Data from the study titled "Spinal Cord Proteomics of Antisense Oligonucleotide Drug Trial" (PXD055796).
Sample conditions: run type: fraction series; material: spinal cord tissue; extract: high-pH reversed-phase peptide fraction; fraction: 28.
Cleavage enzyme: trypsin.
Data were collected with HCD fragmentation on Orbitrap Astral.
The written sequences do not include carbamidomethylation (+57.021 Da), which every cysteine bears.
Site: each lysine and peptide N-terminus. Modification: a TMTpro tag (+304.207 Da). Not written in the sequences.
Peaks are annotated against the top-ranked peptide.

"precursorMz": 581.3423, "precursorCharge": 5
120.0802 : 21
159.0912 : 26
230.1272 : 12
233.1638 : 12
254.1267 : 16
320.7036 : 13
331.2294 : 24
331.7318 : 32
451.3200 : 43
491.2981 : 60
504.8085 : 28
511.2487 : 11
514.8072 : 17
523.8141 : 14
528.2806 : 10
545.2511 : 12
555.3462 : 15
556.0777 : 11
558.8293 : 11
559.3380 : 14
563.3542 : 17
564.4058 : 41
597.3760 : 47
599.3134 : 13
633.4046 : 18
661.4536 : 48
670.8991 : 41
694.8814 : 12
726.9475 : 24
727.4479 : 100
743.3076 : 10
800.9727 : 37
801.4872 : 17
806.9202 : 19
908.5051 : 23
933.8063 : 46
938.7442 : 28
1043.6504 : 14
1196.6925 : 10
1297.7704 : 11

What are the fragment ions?
120.08 is F immonium, 159.09 is W immonium, 331.23 is y3++, 451.32 is y1, 491.30 is b3++, 514.81 is y7-NH3++, 558.83 is y8++, 564.41 is y2, 597.38 is b5++, 661.45 is y3, 670.90 is b6++, 727.45 is b7++, 800.97 is b8++

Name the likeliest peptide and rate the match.
KEDLVFIFWAPESAPLK - 0.99

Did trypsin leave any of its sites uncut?
1 (after K1).

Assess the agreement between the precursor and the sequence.
The mass error is -2.6 ppm, as the calculated m/z is 581.3438.

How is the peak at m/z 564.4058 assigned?
The annotation at m/z 564.4058 is y2, which stands for the last 2 residues (LK), charge 1+.

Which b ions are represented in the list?
b3, b5, b6, b7 and b8.